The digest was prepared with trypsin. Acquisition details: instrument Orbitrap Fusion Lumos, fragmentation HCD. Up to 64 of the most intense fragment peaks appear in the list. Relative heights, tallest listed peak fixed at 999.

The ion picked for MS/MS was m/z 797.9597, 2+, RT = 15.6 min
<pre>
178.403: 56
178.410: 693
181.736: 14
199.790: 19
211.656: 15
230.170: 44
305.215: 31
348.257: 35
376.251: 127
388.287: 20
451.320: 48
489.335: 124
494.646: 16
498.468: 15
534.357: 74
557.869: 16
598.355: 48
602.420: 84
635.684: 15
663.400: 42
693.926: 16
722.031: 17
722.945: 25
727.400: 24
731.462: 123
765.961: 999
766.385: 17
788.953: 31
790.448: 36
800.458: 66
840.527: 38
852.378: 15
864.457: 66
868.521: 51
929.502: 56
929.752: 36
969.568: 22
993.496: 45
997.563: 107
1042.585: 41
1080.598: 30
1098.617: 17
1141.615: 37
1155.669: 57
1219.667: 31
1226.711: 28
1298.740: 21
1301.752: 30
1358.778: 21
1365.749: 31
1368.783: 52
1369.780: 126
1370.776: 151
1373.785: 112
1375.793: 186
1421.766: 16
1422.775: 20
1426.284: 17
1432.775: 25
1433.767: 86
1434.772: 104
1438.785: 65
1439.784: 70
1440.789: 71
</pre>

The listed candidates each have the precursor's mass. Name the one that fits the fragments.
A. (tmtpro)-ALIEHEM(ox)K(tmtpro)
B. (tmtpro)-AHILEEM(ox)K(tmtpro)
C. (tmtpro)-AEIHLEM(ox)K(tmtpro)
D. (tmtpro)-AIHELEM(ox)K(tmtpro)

Option A. b and y ion matches: 12 for A, 7 for B, 7 for C and 8 for D.

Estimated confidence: confident
Peak annotations: parent-CH4SO++ at 765.961, b1 at 376.251, b2 at 489.335, b4 at 731.462, b6 at 997.563, b3 at 602.420, y2-CH4SO at 534.357, y4 at 864.457, y4-CH4SO at 800.458, y7-CH4SO at 1155.669, y5-CH4SO at 929.502, b5 at 868.521, y1 at 451.320, y2 at 598.355, y5 at 993.496, y3-CH4SO at 663.400, y6-CH4SO at 1042.585, a5 at 840.527, a1 at 348.257, parent-H2O++ at 788.953, y7 at 1219.667, intact tag at 305.215, b7-CH4SO at 1080.598, y3 at 727.400, a6 at 969.568